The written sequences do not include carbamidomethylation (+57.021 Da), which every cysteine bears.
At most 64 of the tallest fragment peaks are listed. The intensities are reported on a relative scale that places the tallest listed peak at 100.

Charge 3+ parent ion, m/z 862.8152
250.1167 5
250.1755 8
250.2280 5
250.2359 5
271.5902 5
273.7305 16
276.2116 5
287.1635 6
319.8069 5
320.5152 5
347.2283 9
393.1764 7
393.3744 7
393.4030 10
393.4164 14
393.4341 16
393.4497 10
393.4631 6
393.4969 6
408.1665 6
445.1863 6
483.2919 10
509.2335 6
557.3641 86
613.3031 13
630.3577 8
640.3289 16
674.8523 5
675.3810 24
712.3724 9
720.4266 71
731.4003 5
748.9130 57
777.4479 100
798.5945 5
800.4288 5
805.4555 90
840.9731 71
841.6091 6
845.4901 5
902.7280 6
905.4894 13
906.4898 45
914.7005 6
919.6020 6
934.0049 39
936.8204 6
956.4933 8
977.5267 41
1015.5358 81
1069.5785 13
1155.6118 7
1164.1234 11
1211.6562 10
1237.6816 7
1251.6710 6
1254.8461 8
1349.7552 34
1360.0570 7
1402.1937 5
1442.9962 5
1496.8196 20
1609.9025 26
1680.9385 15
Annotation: -
Assignment: no confident match
Precursor neutral mass: 2585.424 Da

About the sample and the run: Protein cleavage by trypsin. The instrument in this experiment was LTQ Orbitrap; ions were fragmented by CID.